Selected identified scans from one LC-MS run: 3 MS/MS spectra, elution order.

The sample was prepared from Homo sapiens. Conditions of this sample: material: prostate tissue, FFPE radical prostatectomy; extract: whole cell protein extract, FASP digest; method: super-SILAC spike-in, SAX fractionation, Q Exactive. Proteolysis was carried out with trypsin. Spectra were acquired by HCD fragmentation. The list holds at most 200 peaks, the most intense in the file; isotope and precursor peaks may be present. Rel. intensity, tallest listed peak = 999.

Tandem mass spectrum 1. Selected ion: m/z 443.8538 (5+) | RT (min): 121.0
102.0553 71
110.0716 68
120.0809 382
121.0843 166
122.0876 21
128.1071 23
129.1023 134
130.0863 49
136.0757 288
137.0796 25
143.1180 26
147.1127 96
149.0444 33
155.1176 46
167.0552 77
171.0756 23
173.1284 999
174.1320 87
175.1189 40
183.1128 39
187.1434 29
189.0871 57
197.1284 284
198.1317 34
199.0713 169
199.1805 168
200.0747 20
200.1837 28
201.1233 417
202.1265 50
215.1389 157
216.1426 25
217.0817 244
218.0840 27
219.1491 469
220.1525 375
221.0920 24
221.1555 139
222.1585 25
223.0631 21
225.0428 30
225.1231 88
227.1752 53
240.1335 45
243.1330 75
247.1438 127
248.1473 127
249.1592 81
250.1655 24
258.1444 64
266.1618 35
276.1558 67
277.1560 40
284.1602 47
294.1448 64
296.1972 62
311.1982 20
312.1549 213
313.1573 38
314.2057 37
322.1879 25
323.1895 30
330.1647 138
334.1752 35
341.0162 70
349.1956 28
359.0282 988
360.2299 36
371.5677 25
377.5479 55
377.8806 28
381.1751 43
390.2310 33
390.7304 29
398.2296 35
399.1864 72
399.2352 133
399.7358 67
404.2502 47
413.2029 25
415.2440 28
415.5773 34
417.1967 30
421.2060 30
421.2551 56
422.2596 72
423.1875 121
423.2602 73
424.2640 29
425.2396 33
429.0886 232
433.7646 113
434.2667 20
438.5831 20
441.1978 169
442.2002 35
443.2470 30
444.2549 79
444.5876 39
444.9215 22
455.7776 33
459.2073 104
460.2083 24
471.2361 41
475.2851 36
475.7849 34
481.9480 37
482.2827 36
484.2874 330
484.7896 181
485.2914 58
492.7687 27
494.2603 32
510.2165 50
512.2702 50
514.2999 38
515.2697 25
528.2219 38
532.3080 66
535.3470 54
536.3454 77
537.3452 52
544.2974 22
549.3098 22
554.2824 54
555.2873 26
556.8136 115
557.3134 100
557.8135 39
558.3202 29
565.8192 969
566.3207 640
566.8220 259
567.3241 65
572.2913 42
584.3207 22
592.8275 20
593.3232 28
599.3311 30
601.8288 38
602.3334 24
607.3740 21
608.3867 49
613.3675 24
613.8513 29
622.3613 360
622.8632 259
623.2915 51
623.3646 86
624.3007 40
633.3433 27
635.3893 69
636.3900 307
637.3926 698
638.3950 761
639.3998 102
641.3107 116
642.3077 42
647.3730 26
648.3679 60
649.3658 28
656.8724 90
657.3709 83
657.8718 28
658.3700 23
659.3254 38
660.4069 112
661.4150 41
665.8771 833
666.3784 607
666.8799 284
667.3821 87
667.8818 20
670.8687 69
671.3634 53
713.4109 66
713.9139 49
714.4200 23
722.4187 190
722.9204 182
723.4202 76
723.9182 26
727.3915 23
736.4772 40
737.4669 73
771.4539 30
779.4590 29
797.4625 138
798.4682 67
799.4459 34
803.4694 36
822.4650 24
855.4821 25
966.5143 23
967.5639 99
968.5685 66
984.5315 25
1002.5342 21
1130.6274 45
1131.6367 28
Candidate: ELSELSLLSLYGIHKQKEK [confident, 99%]
Matched peaks: 147.1127 -> y1 | 276.1558 -> y2 | 404.2502 -> y3 | 532.3080 -> y4 | 660.4069 -> y5 | 797.4625 -> y6 | 399.2352 -> y6²⁺ | 455.7776 -> y7²⁺ | 967.5639 -> y8 | 484.2874 -> y8²⁺ | 1130.6274 -> y9 | 565.8192 -> y9²⁺ | 377.5479 -> y9³⁺ | 622.3613 -> y10²⁺ | 415.2440 -> y10³⁺ | 665.8771 -> y11²⁺ | 722.4187 -> y12²⁺ | 481.9480 -> y12³⁺ | 243.1330 -> b2 | 330.1647 -> b3 | 459.2073 -> b4 | 572.2913 -> b5 | 659.3254 -> b6 | 129.1023 -> y1-H2O | 130.0863 -> y1-NH3 | 258.1444 -> y2-H2O | 514.2999 -> y4-H2O | 779.4590 -> y6-H2O | 390.2310 -> y6-H2O²⁺ | 475.2851 -> y8-H2O²⁺ | 556.8136 -> y9-H2O²⁺ | 613.8513 -> y10-NH3²⁺ | 656.8724 -> y11-H2O²⁺ | 713.4109 -> y12-H2O²⁺ | 225.1231 -> b2-H2O | 312.1549 -> b3-H2O | 441.1978 -> b4-H2O | 554.2824 -> b5-H2O | 641.3107 -> b6-H2O | 102.0553 -> a1 | 215.1389 -> a2 | 544.2974 -> a5 | 296.1972 -> internal-LSL-H2O | 314.2057 -> internal-LSL | 334.1752 -> internal-LYG | 417.1967 -> internal-SELS | 421.2060 -> internal-SLYG | 443.2470 -> internal-LSEL | 471.2361 -> internal-YGIH | 110.0716 -> imm H | 136.0757 -> imm Y | 137.0796 -> imm Y M+1 | 216.1426 -> a2 M+1 | 313.1573 -> b3-H2O M+1 | 377.8806 -> y9³⁺ M+1 | 390.7304 -> y6-H2O²⁺ M+1 | 399.7358 -> y6²⁺ M+1 | 415.5773 -> y10³⁺ M+1 | 442.2002 -> b4-H2O M+1 | 460.2083 -> b4 M+1 | 475.7849 -> y8-H2O²⁺ M+1 | 482.2827 -> y12³⁺ M+1 | 484.7896 -> y8²⁺ M+1 | 485.2914 -> y8²⁺ M+2 | 555.2873 -> b5-H2O M+1 | 557.3134 -> y9-H2O²⁺ M+1 | 557.8135 -> y9-H2O²⁺ M+2 | 558.3202 -> y9-H2O²⁺ M+3 | 566.3207 -> y9²⁺ M+1 | 566.8220 -> y9²⁺ M+2 | 567.3241 -> y9²⁺ M+3 | 622.8632 -> y10²⁺ M+1 | 623.3646 -> y10²⁺ M+2 | 657.3709 -> y11-H2O²⁺ M+1 | 657.8718 -> y11-H2O²⁺ M+2 | 658.3700 -> y11-H2O²⁺ M+3 | 661.4150 -> y5 M+1 | 666.3784 -> y11²⁺ M+1 | 666.8799 -> y11²⁺ M+2 | 667.3821 -> y11²⁺ M+3 | 713.9139 -> y12-H2O²⁺ M+1 | 714.4200 -> y12-H2O²⁺ M+2 | 722.9204 -> y12²⁺ M+1 | 723.4202 -> y12²⁺ M+2 | 723.9182 -> y12²⁺ M+3 | 798.4682 -> y6 M+1 | 968.5685 -> y8 M+1 | 1131.6367 -> y9 M+1

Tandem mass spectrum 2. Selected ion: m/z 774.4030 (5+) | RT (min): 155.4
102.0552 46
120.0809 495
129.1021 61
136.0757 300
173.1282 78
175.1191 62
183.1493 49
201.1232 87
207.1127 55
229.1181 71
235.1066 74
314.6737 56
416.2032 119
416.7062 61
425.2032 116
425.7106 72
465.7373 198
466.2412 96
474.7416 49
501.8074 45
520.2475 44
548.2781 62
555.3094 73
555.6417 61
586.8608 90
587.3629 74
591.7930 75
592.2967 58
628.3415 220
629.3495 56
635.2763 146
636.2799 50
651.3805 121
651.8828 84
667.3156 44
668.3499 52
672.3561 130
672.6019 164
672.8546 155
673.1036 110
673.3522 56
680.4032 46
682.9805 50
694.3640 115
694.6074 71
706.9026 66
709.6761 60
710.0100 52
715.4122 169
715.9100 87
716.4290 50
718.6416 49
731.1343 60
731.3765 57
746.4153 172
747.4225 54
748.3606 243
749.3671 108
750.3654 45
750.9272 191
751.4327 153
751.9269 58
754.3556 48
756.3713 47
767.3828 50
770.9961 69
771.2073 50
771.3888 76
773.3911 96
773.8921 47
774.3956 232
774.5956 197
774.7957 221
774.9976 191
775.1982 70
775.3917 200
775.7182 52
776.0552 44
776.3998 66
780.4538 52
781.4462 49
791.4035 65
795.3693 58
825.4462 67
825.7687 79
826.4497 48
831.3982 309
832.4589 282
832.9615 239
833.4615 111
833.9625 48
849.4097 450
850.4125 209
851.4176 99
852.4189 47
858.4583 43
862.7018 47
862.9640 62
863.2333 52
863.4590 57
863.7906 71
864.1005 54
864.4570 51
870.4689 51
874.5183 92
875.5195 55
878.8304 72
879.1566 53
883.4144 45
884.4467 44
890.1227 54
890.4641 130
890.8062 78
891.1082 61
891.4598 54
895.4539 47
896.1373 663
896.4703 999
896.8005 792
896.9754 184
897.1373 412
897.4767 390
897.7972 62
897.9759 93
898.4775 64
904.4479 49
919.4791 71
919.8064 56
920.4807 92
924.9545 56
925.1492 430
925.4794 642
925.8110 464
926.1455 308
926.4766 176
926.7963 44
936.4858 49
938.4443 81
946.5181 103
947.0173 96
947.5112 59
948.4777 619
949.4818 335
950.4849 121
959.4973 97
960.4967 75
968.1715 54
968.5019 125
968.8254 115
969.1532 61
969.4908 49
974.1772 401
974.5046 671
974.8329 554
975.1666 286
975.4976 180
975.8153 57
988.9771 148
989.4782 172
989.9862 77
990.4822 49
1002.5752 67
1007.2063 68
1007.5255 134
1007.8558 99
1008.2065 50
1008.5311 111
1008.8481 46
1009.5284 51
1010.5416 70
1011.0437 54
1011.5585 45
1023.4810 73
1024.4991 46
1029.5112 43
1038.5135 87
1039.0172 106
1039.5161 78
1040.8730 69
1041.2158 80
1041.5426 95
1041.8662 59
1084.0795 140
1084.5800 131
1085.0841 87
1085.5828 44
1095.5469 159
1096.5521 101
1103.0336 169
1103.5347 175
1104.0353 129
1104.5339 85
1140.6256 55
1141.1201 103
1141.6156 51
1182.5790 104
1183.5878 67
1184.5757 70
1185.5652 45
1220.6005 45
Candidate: [Acetyl]-SYDRAITVFSPDGHLFQVEYAQEAVKKGSTAVGVR [confident, 99%]
Matched peaks: 175.1191 -> y1 | 746.4153 -> y8 | 874.5183 -> y9 | 501.8074 -> y10²⁺ | 586.8608 -> y12²⁺ | 651.3805 -> y13²⁺ | 715.4122 -> y14²⁺ | 750.9272 -> y15²⁺ | 832.4589 -> y16²⁺ | 555.3094 -> y16³⁺ | 946.5181 -> y18²⁺ | 1010.5416 -> y19²⁺ | 1084.0795 -> y20²⁺ | 1140.6256 -> y21²⁺ | 825.4462 -> y23³⁺ | 896.1373 -> y25³⁺ | 925.1492 -> y26³⁺ | 974.1772 -> y27³⁺ | 1007.2063 -> y28³⁺ | 1040.8730 -> y29³⁺ | 635.2763 -> b5 | 748.3606 -> b6 | 849.4097 -> b7 | 425.2032 -> b7²⁺ | 948.4777 -> b8 | 474.7416 -> b8²⁺ | 1095.5469 -> b9 | 548.2781 -> b9²⁺ | 1182.5790 -> b10 | 591.7930 -> b10²⁺ | 924.9545 -> b16²⁺ | 988.9771 -> b17²⁺ | 1038.5135 -> b18²⁺ | 1103.0336 -> b19²⁺ | 1184.5757 -> b20²⁺ | 706.9026 -> y14-NH3²⁺ | 831.3982 -> b7-H2O | 416.2032 -> b7-H2O²⁺ | 465.7373 -> b8-H2O²⁺ | 1029.5112 -> b18-H2O²⁺ | 102.0552 -> a1 | 920.4807 -> a8 | 770.9961 -> parent-NH3⁵⁺ | 774.3956 -> parent⁵⁺ | 173.1282 -> internal-TV-CO | 201.1232 -> internal-TV | 207.1127 -> internal-FS-CO | 229.1181 -> internal-VE | 235.1066 -> internal-FS | 520.2475 -> internal-PDGHL | 667.3156 -> internal-PDGHLF | 120.0809 -> imm F | 136.0757 -> imm Y | 416.7062 -> b7-H2O²⁺ M+1 | 466.2412 -> b8-H2O²⁺ M+1 | 555.6417 -> y16³⁺ M+1 | 587.3629 -> y12²⁺ M+1 | 592.2967 -> b10²⁺ M+1 | 636.2799 -> b5 M+1 | 651.8828 -> y13²⁺ M+1 | 715.9100 -> y14²⁺ M+1 | 747.4225 -> y8 M+1 | 749.3671 -> b6 M+1 | 750.3654 -> b6 M+2 | 751.4327 -> y15²⁺ M+1 | 774.5956 -> parent⁵⁺ M+1 | 774.7957 -> parent⁵⁺ M+2 | 774.9976 -> parent⁵⁺ M+3 | 832.9615 -> y16²⁺ M+1 | 833.4615 -> y16²⁺ M+2 | 833.9625 -> y16²⁺ M+3 | 850.4125 -> b7 M+1 | 851.4176 -> b7 M+2 | 852.4189 -> b7 M+3 | 875.5195 -> y9 M+1 | 896.4703 -> y25³⁺ M+1 | 896.8005 -> y25³⁺ M+2 | 897.1373 -> y25³⁺ M+3 | 925.4794 -> y26³⁺ M+1 | 925.8110 -> y26³⁺ M+2 | 926.1455 -> y26³⁺ M+3 | 947.0173 -> y18²⁺ M+1 | 947.5112 -> y18²⁺ M+2 | 949.4818 -> b8 M+1 | 950.4849 -> b8 M+2 | 974.5046 -> y27³⁺ M+1 | 974.8329 -> y27³⁺ M+2 | 975.1666 -> y27³⁺ M+3 | 989.4782 -> b17²⁺ M+1 | 989.9862 -> b17²⁺ M+2 | 990.4822 -> b17²⁺ M+3 | 1011.0437 -> y19²⁺ M+1 | 1039.0172 -> b18²⁺ M+1 | 1039.5161 -> b18²⁺ M+2 | 1041.2158 -> y29³⁺ M+1 | 1041.5426 -> y29³⁺ M+2 | 1084.5800 -> y20²⁺ M+1 | 1085.0841 -> y20²⁺ M+2 | 1085.5828 -> y20²⁺ M+3 | 1096.5521 -> b9 M+1 | 1103.5347 -> b19²⁺ M+1 | 1104.0353 -> b19²⁺ M+2 | 1104.5339 -> b19²⁺ M+3 | 1141.1201 -> y21²⁺ M+1 | 1141.6156 -> y21²⁺ M+2 | 1183.5878 -> b10 M+1

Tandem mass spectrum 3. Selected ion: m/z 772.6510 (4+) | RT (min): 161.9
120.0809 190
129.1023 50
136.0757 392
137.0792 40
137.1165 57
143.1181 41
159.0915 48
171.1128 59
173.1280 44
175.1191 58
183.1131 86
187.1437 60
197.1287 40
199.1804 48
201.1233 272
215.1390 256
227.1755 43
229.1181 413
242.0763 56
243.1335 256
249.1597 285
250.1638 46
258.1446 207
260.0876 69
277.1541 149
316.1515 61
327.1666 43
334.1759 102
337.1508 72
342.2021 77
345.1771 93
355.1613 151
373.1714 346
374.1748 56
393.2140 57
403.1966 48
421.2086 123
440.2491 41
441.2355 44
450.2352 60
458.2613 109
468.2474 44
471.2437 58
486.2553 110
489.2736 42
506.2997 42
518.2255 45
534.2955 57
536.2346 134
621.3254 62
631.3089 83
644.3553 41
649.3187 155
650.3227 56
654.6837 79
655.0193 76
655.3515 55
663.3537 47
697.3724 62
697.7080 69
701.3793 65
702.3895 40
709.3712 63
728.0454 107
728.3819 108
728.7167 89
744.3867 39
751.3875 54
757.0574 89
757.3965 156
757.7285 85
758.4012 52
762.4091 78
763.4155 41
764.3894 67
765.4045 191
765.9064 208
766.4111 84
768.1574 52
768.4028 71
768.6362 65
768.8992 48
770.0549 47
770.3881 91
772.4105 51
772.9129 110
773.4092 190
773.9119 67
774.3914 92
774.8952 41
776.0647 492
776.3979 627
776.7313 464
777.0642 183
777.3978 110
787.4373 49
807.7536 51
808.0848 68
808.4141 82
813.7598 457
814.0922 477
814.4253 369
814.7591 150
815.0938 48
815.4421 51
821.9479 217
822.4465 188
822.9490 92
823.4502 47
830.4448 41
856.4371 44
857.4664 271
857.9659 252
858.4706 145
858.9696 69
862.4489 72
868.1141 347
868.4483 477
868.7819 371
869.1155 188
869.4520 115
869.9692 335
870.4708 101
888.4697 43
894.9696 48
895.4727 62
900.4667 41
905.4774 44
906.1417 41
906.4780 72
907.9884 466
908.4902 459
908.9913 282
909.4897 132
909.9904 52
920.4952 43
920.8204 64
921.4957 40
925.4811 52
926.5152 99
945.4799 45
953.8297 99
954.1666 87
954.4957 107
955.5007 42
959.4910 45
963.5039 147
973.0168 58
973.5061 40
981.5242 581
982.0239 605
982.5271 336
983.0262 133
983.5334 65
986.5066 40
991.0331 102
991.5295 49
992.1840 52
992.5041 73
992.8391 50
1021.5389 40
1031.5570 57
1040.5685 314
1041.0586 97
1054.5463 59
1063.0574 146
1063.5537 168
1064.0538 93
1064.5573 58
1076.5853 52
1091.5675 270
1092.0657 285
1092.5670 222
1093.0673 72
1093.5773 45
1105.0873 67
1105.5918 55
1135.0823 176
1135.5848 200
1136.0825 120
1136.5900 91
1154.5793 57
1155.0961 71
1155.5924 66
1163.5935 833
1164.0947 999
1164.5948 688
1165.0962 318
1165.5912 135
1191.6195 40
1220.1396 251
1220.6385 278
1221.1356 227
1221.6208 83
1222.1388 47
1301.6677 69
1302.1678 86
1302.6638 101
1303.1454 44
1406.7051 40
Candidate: IDSGLYLGSGYFTAIQNLRKSEEEVAAR [confident, 99%]
Matched peaks: 175.1191 -> y1 | 644.3553 -> y11²⁺ | 701.3793 -> y12²⁺ | 765.4045 -> y13²⁺ | 821.9479 -> y14²⁺ | 857.4664 -> y15²⁺ | 907.9884 -> y16²⁺ | 981.5242 -> y17²⁺ | 654.6837 -> y17³⁺ | 1063.0574 -> y18²⁺ | 1091.5675 -> y19²⁺ | 728.0454 -> y19³⁺ | 1135.0823 -> y20²⁺ | 757.0574 -> y20³⁺ | 1163.5935 -> y21²⁺ | 776.0647 -> y21³⁺ | 1220.1396 -> y22²⁺ | 813.7598 -> y22³⁺ | 1301.6677 -> y23²⁺ | 868.1141 -> y23³⁺ | 953.8297 -> y26³⁺ | 229.1181 -> b2 | 316.1515 -> b3 | 373.1714 -> b4 | 486.2553 -> b5 | 649.3187 -> b6 | 762.4091 -> b7 | 973.0168 -> y17-NH3²⁺ | 1054.5463 -> y18-NH3²⁺ | 1154.5793 -> y21-H2O²⁺ | 355.1613 -> b4-H2O | 468.2474 -> b5-H2O | 631.3089 -> b6-H2O | 744.3867 -> b7-H2O | 201.1233 -> a2 | 345.1771 -> a4 | 458.2613 -> a5 | 621.3254 -> a6 | 143.1181 -> internal-GL-CO | 171.1128 -> internal-GL | 242.0763 -> internal-DSG-H2O | 249.1597 -> internal-LY-CO | 258.1446 -> internal-SGL | 260.0876 -> internal-DSG | 277.1541 -> internal-LY | 334.1759 -> internal-GLY | 421.2086 -> internal-SGLY | 120.0809 -> imm F | 136.0757 -> imm Y | 137.0792 -> imm Y M+1 | 250.1638 -> internal-LY-CO M+1 | 374.1748 -> b4 M+1 | 650.3227 -> b6 M+1 | 655.0193 -> y17³⁺ M+1 | 655.3515 -> y17³⁺ M+2 | 728.3819 -> y19³⁺ M+1 | 728.7167 -> y19³⁺ M+2 | 757.3965 -> y20³⁺ M+1 | 757.7285 -> y20³⁺ M+2 | 763.4155 -> b7 M+1 | 765.9064 -> y13²⁺ M+1 | 766.4111 -> y13²⁺ M+2 | 776.3979 -> y21³⁺ M+1 | 776.7313 -> y21³⁺ M+2 | 777.0642 -> y21³⁺ M+3 | 814.0922 -> y22³⁺ M+1 | 814.4253 -> y22³⁺ M+2 | 814.7591 -> y22³⁺ M+3 | 822.4465 -> y14²⁺ M+1 | 822.9490 -> y14²⁺ M+2 | 823.4502 -> y14²⁺ M+3 | 857.9659 -> y15²⁺ M+1 | 858.4706 -> y15²⁺ M+2 | 858.9696 -> y15²⁺ M+3 | 868.4483 -> y23³⁺ M+1 | 868.7819 -> y23³⁺ M+2 | 869.1155 -> y23³⁺ M+3 | 908.4902 -> y16²⁺ M+1 | 908.9913 -> y16²⁺ M+2 | 909.4897 -> y16²⁺ M+3 | 954.1666 -> y26³⁺ M+1 | 954.4957 -> y26³⁺ M+2 | 982.0239 -> y17²⁺ M+1 | 982.5271 -> y17²⁺ M+2 | 983.0262 -> y17²⁺ M+3 | 1063.5537 -> y18²⁺ M+1 | 1064.0538 -> y18²⁺ M+2 | 1064.5573 -> y18²⁺ M+3 | 1092.0657 -> y19²⁺ M+1 | 1092.5670 -> y19²⁺ M+2 | 1093.0673 -> y19²⁺ M+3 | 1135.5848 -> y20²⁺ M+1 | 1136.0825 -> y20²⁺ M+2 | 1136.5900 -> y20²⁺ M+3 | 1164.0947 -> y21²⁺ M+1 | 1164.5948 -> y21²⁺ M+2 | 1165.0962 -> y21²⁺ M+3 | 1220.6385 -> y22²⁺ M+1 | 1221.1356 -> y22²⁺ M+2 | 1302.1678 -> y23²⁺ M+1 | 1302.6638 -> y23²⁺ M+2